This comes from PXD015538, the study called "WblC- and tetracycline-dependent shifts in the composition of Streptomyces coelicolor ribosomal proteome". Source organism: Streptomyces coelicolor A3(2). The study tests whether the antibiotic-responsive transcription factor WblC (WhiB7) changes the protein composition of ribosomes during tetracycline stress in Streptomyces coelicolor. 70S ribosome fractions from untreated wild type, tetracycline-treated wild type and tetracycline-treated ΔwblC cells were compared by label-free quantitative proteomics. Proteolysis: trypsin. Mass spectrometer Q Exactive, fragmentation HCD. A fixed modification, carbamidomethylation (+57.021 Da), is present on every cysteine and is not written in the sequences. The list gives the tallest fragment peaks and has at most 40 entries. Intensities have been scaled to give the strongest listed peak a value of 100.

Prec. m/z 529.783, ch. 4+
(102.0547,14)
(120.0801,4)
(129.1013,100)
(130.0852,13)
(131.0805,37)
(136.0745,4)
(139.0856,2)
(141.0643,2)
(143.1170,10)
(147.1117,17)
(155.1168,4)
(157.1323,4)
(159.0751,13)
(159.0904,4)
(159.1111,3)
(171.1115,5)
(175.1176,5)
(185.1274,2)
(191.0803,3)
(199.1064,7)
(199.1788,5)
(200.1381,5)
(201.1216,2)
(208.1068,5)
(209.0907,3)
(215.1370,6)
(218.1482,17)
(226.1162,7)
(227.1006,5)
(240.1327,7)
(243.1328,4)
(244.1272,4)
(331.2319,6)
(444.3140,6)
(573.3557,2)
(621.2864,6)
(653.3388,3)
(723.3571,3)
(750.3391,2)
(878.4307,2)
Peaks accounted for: y1 at 147.1117 | y2 at 218.1482 | y3 at 331.2319 | y4 at 444.3140 | y5 at 573.3557 | b2 at 159.0751 | y1-H2O at 129.1013 | y1-NH3 at 130.0852 | y2-H2O at 200.1381 | y2-NH3 at 201.1216 | b2-H2O at 141.0643 | a2 at 131.0805 | imm(E) at 102.0547
Leading candidate: SAGTKASELRELGNEELLAK - very likely
PTMs: none; Calculated monoisotopic mass: 2115.1172 Da; Intensity explained: 66%; Bond coverage: 6 of 19; Taxon: Streptomyces coelicolor; Neutral mass: 2115.103 Da